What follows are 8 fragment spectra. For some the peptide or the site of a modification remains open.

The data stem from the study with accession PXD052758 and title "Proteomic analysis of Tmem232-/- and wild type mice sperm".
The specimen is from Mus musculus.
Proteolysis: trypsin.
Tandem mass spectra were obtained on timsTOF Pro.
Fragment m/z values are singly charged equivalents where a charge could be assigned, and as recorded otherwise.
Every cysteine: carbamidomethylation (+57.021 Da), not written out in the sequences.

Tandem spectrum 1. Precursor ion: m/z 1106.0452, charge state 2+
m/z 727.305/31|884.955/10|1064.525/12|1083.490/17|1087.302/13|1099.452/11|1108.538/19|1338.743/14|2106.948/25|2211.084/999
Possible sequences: {"GAQADHFTESPLSPGSQVQVR": "60%"}
Fragment ions:
m/z 727.305/31 "b7"|884.955/10 "y16(2+)"|1064.525/12 "unassigned"|1083.490/17 "unassigned"|1087.302/13 "unassigned"|1099.452/11 "unassigned"|1108.538/19 "unassigned"|1338.743/14 "unassigned"|2106.948/25 "unassigned"|2211.084/999 "parent"

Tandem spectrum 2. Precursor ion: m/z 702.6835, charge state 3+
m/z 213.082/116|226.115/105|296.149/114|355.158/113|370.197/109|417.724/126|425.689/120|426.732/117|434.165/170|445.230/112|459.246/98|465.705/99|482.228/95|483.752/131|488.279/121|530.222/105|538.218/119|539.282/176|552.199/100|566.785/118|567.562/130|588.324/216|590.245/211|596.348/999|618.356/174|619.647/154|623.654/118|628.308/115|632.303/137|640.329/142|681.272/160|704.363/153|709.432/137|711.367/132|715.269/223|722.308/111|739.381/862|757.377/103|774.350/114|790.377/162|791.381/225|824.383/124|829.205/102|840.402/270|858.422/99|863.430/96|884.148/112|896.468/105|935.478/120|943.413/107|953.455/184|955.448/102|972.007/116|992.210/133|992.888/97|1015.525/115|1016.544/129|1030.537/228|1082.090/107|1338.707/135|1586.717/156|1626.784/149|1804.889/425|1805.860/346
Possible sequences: {"ISTPQALEEALYSDYLHR": "60%"}
Fragment ions:
m/z 213.082/116 "unassigned"|226.115/105 "unassigned"|296.149/114 "unassigned"|355.158/113 "unassigned"|370.197/109 "unassigned"|417.724/126 "unassigned"|425.689/120 "unassigned"|426.732/117 "unassigned"|434.165/170 "unassigned"|445.230/112 "unassigned"|459.246/98 "unassigned"|465.705/99 "unassigned"|482.228/95 "unassigned"|483.752/131 "unassigned"|488.279/121 "unassigned"|530.222/105 "unassigned"|538.218/119 "unassigned"|539.282/176 "unassigned"|552.199/100 "unassigned"|566.785/118 "unassigned"|567.562/130 "unassigned"|588.324/216 "y4"|590.245/211 "unassigned"|596.348/999 "unassigned"|618.356/174 "unassigned"|619.647/154 "unassigned"|623.654/118 "unassigned"|628.308/115 "unassigned"|632.303/137 "unassigned"|640.329/142 "unassigned"|681.272/160 "unassigned"|704.363/153 "unassigned"|709.432/137 "unassigned"|711.367/132 "unassigned"|715.269/223 "unassigned"|722.308/111 "unassigned"|739.381/862 "unassigned"|757.377/103 "unassigned"|774.350/114 "unassigned"|790.377/162 "y6"|791.381/225 "unassigned"|824.383/124 "unassigned"|829.205/102 "unassigned"|840.402/270 "unassigned"|858.422/99 "unassigned"|863.430/96 "unassigned"|884.148/112 "unassigned"|896.468/105 "unassigned"|935.478/120 "unassigned"|943.413/107 "unassigned"|953.455/184 "y7"|955.448/102 "unassigned"|972.007/116 "unassigned"|992.210/133 "unassigned"|992.888/97 "unassigned"|1015.525/115 "unassigned"|1016.544/129 "unassigned"|1030.537/228 "unassigned"|1082.090/107 "unassigned"|1338.707/135 "unassigned"|1586.717/156 "unassigned"|1626.784/149 "unassigned"|1804.889/425 "y15"|1805.860/346 "unassigned"

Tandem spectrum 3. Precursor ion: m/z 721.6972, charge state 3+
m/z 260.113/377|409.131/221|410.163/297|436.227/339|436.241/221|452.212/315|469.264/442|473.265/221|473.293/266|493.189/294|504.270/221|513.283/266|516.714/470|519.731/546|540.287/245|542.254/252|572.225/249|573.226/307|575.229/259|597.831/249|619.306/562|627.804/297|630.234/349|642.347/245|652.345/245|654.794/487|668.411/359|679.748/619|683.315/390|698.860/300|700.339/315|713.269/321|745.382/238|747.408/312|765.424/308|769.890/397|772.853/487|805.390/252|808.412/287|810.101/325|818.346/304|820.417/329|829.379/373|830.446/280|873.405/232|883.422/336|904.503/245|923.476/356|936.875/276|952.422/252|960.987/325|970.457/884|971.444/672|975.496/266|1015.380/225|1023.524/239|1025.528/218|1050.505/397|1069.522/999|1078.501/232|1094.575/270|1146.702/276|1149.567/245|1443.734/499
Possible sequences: {"EIGTHILVCAVSYTTQGGEK": "90%"}
Fragment ions:
m/z 260.113/377 "unassigned"|409.131/221 "unassigned"|410.163/297 "unassigned"|436.227/339 "unassigned"|436.241/221 "unassigned"|452.212/315 "unassigned"|469.264/442 "unassigned"|473.265/221 "unassigned"|473.293/266 "unassigned"|493.189/294 "unassigned"|504.270/221 "unassigned"|513.283/266 "unassigned"|516.714/470 "unassigned"|519.731/546 "unassigned"|540.287/245 "unassigned"|542.254/252 "unassigned"|572.225/249 "unassigned"|573.226/307 "unassigned"|575.229/259 "unassigned"|597.831/249 "unassigned"|619.306/562 "y6"|627.804/297 "unassigned"|630.234/349 "unassigned"|642.347/245 "unassigned"|652.345/245 "unassigned"|654.794/487 "unassigned"|668.411/359 "unassigned"|679.748/619 "unassigned"|683.315/390 "unassigned"|698.860/300 "unassigned"|700.339/315 "y13(2+)"|713.269/321 "unassigned"|745.382/238 "unassigned"|747.408/312 "unassigned"|765.424/308 "unassigned"|769.890/397 "unassigned"|772.853/487 "unassigned"|805.390/252 "unassigned"|808.412/287 "unassigned"|810.101/325 "unassigned"|818.346/304 "unassigned"|820.417/329 "unassigned"|829.379/373 "unassigned"|830.446/280 "unassigned"|873.405/232 "unassigned"|883.422/336 "y8"|904.503/245 "unassigned"|923.476/356 "y17-18(2+)"|936.875/276 "unassigned"|952.422/252 "unassigned"|960.987/325 "y18(2+)"|970.457/884 "y9"|971.444/672 "unassigned"|975.496/266 "unassigned"|1015.380/225 "unassigned"|1023.524/239 "b9"|1025.528/218 "unassigned"|1050.505/397 "unassigned"|1069.522/999 "y10"|1078.501/232 "unassigned"|1094.575/270 "b10"|1146.702/276 "unassigned"|1149.567/245 "unassigned"|1443.734/499 "b13"

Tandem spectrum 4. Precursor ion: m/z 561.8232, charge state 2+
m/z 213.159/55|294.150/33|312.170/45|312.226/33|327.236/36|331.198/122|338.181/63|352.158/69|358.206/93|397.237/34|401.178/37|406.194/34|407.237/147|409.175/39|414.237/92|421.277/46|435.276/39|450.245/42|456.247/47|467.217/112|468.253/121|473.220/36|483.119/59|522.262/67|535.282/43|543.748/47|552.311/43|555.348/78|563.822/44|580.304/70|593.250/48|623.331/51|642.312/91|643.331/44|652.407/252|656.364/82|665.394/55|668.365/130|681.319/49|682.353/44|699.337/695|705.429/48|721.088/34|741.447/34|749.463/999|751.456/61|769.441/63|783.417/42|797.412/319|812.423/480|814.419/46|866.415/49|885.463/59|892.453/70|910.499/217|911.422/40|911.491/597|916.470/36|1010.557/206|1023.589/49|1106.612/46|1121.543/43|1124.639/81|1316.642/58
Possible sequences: {"VLLETVHPSK": "90%"}
Fragment ions:
m/z 213.159/55 "b2"|294.150/33 "unassigned"|312.170/45 "unassigned"|312.226/33 "unassigned"|327.236/36 "unassigned"|331.198/122 "y3"|338.181/63 "unassigned"|352.158/69 "unassigned"|358.206/93 "unassigned"|397.237/34 "unassigned"|401.178/37 "unassigned"|406.194/34 "unassigned"|407.237/147 "unassigned"|409.175/39 "unassigned"|414.237/92 "unassigned"|421.277/46 "unassigned"|435.276/39 "unassigned"|450.245/42 "y4-18"|456.247/47 "unassigned"|467.217/112 "unassigned"|468.253/121 "y4"|473.220/36 "unassigned"|483.119/59 "unassigned"|522.262/67 "unassigned"|535.282/43 "unassigned"|543.748/47 "unassigned"|552.311/43 "unassigned"|555.348/78 "unassigned"|563.822/44 "unassigned"|580.304/70 "unassigned"|593.250/48 "unassigned"|623.331/51 "unassigned"|642.312/91 "unassigned"|643.331/44 "unassigned"|652.407/252 "unassigned"|656.364/82 "unassigned"|665.394/55 "unassigned"|668.365/130 "y6"|681.319/49 "unassigned"|682.353/44 "unassigned"|699.337/695 "unassigned"|705.429/48 "unassigned"|721.088/34 "unassigned"|741.447/34 "unassigned"|749.463/999 "unassigned"|751.456/61 "unassigned"|769.441/63 "unassigned"|783.417/42 "unassigned"|797.412/319 "y7"|812.423/480 "unassigned"|814.419/46 "unassigned"|866.415/49 "unassigned"|885.463/59 "unassigned"|892.453/70 "unassigned"|910.499/217 "y8"|911.422/40 "unassigned"|911.491/597 "unassigned"|916.470/36 "unassigned"|1010.557/206 "unassigned"|1023.589/49 "y9"|1106.612/46 "unassigned"|1121.543/43 "unassigned"|1124.639/81 "unassigned"|1316.642/58 "unassigned"

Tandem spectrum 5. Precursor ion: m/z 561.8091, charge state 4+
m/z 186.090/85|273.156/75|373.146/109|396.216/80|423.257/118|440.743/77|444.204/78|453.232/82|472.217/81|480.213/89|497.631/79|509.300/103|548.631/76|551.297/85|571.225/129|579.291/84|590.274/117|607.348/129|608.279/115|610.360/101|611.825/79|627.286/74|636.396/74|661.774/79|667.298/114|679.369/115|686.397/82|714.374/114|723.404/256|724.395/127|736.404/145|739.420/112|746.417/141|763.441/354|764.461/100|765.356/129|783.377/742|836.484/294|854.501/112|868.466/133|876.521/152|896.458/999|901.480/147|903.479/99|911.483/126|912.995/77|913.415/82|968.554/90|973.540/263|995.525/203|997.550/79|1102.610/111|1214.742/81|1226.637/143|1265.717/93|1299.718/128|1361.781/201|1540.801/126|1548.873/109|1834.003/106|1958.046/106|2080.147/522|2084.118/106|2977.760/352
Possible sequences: {"FQFNAFKFLKHLNSVYLK": "90%"}
Fragment ions:
m/z 186.090/85 "unassigned"|273.156/75 "unassigned"|373.146/109 "unassigned"|396.216/80 "unassigned"|423.257/118 "y3"|440.743/77 "unassigned"|444.204/78 "unassigned"|453.232/82 "unassigned"|472.217/81 "unassigned"|480.213/89 "unassigned"|497.631/79 "unassigned"|509.300/103 "unassigned"|548.631/76 "unassigned"|551.297/85 "unassigned"|571.225/129 "unassigned"|579.291/84 "unassigned"|590.274/117 "b5-18"|607.348/129 "unassigned"|608.279/115 "b5"|610.360/101 "unassigned"|611.825/79 "unassigned"|627.286/74 "unassigned"|636.396/74 "unassigned"|661.774/79 "unassigned"|667.298/114 "unassigned"|679.369/115 "unassigned"|686.397/82 "unassigned"|714.374/114 "unassigned"|723.404/256 "y6"|724.395/127 "unassigned"|736.404/145 "unassigned"|739.420/112 "unassigned"|746.417/141 "unassigned"|763.441/354 "unassigned"|764.461/100 "unassigned"|765.356/129 "unassigned"|783.377/742 "unassigned"|836.484/294 "y7"|854.501/112 "y14(2+)"|868.466/133 "unassigned"|876.521/152 "unassigned"|896.458/999 "unassigned"|901.480/147 "unassigned"|903.479/99 "unassigned"|911.483/126 "b15(2+)"|912.995/77 "unassigned"|913.415/82 "unassigned"|968.554/90 "unassigned"|973.540/263 "y8"|995.525/203 "unassigned"|997.550/79 "unassigned"|1102.610/111 "unassigned"|1214.742/81 "unassigned"|1226.637/143 "unassigned"|1265.717/93 "unassigned"|1299.718/128 "unassigned"|1361.781/201 "y11"|1540.801/126 "unassigned"|1548.873/109 "unassigned"|1834.003/106 "unassigned"|1958.046/106 "unassigned"|2080.147/522 "y17-17"|2084.118/106 "unassigned"|2977.760/352 "unassigned"

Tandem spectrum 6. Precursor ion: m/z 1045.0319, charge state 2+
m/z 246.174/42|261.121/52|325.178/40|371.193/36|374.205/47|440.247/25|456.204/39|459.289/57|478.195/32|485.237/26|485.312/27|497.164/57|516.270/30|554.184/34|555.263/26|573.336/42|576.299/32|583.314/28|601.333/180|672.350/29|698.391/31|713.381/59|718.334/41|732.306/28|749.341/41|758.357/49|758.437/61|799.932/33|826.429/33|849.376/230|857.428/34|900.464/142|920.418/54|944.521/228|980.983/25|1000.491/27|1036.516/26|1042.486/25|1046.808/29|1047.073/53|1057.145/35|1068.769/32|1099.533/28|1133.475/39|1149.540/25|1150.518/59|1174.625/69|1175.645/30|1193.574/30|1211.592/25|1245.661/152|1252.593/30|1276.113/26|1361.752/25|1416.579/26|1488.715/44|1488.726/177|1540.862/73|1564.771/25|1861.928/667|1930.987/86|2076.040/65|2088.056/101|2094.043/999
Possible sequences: {"VQPYLPELMECMLQPLK": "90%"}
Fragment ions:
m/z 246.174/42 "unassigned"|261.121/52 "unassigned"|325.178/40 "unassigned"|371.193/36 "unassigned"|374.205/47 "internal PYL"|440.247/25 "unassigned"|456.204/39 "unassigned"|459.289/57 "unassigned"|478.195/32 "unassigned"|485.237/26 "unassigned"|485.312/27 "y4"|497.164/57 "unassigned"|516.270/30 "unassigned"|554.184/34 "unassigned"|555.263/26 "unassigned"|573.336/42 "a5"|576.299/32 "unassigned"|583.314/28 "b5-18"|601.333/180 "b5"|672.350/29 "unassigned"|698.391/31 "b6"|713.381/59 "unassigned"|718.334/41 "unassigned"|732.306/28 "unassigned"|749.341/41 "unassigned"|758.357/49 "unassigned"|758.437/61 "unassigned"|799.932/33 "unassigned"|826.429/33 "unassigned"|849.376/230 "unassigned"|857.428/34 "unassigned"|900.464/142 "unassigned"|920.418/54 "unassigned"|944.521/228 "unassigned"|980.983/25 "unassigned"|1000.491/27 "y8-18"|1036.516/26 "parent-17(2+)"|1042.486/25 "unassigned"|1046.808/29 "unassigned"|1047.073/53 "unassigned"|1057.145/35 "unassigned"|1068.769/32 "unassigned"|1099.533/28 "unassigned"|1133.475/39 "unassigned"|1149.540/25 "y9"|1150.518/59 "unassigned"|1174.625/69 "unassigned"|1175.645/30 "unassigned"|1193.574/30 "unassigned"|1211.592/25 "unassigned"|1245.661/152 "unassigned"|1252.593/30 "unassigned"|1276.113/26 "unassigned"|1361.752/25 "unassigned"|1416.579/26 "unassigned"|1488.715/44 "unassigned"|1488.726/177 "y12"|1540.862/73 "unassigned"|1564.771/25 "unassigned"|1861.928/667 "y15"|1930.987/86 "unassigned"|2076.040/65 "unassigned"|2088.056/101 "unassigned"|2094.043/999 "unassigned"

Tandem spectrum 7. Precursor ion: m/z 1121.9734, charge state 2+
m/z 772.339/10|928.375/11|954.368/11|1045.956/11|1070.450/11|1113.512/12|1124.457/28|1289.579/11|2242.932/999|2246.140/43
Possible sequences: {"GPGSWWTSTESLCSDASGDSR": "60%"}
Fragment ions:
m/z 772.339/10 "b7"|928.375/11 "unassigned"|954.368/11 "y9"|1045.956/11 "unassigned"|1070.450/11 "unassigned"|1113.512/12 "unassigned"|1124.457/28 "unassigned"|1289.579/11 "b12"|2242.932/999 "parent"|2246.140/43 "unassigned"

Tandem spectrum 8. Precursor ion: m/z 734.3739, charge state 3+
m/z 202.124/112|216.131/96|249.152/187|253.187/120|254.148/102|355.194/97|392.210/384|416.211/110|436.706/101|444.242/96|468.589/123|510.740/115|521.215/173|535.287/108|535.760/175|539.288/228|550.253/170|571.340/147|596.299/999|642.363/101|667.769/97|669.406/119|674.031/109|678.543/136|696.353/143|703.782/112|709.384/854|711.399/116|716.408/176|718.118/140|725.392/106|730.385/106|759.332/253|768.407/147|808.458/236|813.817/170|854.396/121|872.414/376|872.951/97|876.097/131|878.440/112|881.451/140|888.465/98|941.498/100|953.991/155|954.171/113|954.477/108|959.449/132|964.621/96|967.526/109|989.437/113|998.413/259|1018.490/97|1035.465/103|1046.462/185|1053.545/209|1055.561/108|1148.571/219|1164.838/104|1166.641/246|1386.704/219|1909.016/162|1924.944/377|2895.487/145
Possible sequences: {"YLYEVEHTLSSAVLGFTGSK": "90%"}
Fragment ions:
m/z 202.124/112 "unassigned"|216.131/96 "y2-18"|249.152/187 "unassigned"|253.187/120 "unassigned"|254.148/102 "unassigned"|355.194/97 "y7(2+)"|392.210/384 "y4"|416.211/110 "unassigned"|436.706/101 "unassigned"|444.242/96 "unassigned"|468.589/123 "unassigned"|510.740/115 "unassigned"|521.215/173 "unassigned"|535.287/108 "unassigned"|535.760/175 "unassigned"|539.288/228 "y5"|550.253/170 "unassigned"|571.340/147 "unassigned"|596.299/999 "y6"|642.363/101 "unassigned"|667.769/97 "unassigned"|669.406/119 "unassigned"|674.031/109 "unassigned"|678.543/136 "unassigned"|696.353/143 "unassigned"|703.782/112 "unassigned"|709.384/854 "y7"|711.399/116 "unassigned"|716.408/176 "unassigned"|718.118/140 "unassigned"|725.392/106 "unassigned"|730.385/106 "unassigned"|759.332/253 "unassigned"|768.407/147 "unassigned"|808.458/236 "y8"|813.817/170 "unassigned"|854.396/121 "unassigned"|872.414/376 "unassigned"|872.951/97 "y17-17(2+)"|876.097/131 "unassigned"|878.440/112 "unassigned"|881.451/140 "y17(2+)"|888.465/98 "unassigned"|941.498/100 "unassigned"|953.991/155 "y18-18(2+)"|954.171/113 "unassigned"|954.477/108 "y18-17(2+)"|959.449/132 "unassigned"|964.621/96 "unassigned"|967.526/109 "unassigned"|989.437/113 "unassigned"|998.413/259 "unassigned"|1018.490/97 "unassigned"|1035.465/103 "b8"|1046.462/185 "unassigned"|1053.545/209 "y11"|1055.561/108 "unassigned"|1148.571/219 "b9"|1164.838/104 "unassigned"|1166.641/246 "y12"|1386.704/219 "y14-18"|1909.016/162 "unassigned"|1924.944/377 "y18"|2895.487/145 "unassigned"